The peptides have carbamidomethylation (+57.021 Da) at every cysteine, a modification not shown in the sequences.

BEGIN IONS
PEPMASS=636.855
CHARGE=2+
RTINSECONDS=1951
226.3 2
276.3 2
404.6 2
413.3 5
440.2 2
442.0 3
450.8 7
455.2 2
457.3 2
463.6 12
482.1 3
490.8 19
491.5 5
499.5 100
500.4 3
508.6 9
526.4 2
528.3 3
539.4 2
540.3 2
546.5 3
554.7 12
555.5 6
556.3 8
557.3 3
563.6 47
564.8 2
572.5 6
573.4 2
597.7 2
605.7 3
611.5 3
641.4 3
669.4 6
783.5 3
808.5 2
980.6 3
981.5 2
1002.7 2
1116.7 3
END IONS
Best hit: RNSVVLRGDKE, 0.99
PTMs: none
Molecular formula: C52H93N19O18
Calculated monoisotopic mass: 1271.6946 Da
Intensity explained: 66%
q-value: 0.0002
Protein's organism: Schizosaccharomyces pombe
Measured neutral mass: 1271.695 Da
Fragment ions:
* 276.3 = y2+
* 440.2 = b4-NH3+
* 457.3 = b4+
* 499.5 = b9++
* 528.3 = a5+
* 539.4 = b5-NH3+
* 554.7 = b10-H2O++ or b10-NH3++
* 556.3 = b5+
* 557.3 = b5+ isotope
* 563.6 = b10++
* 641.4 = a6+
* 669.4 = b6+
* 808.5 = b7-NH3+
* 980.6 = b9-NH3+
* 981.5 = b9-NH3+ isotope
* 1002.7 = y9+
* 1116.7 = y10+

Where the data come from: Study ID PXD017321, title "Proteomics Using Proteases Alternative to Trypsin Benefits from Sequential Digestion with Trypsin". Taxonomy: Schizosaccharomyces pombe OY26. Acquired on LTQ Orbitrap Elite with CID. MS2 resolution: low (0.5 m/z tolerance).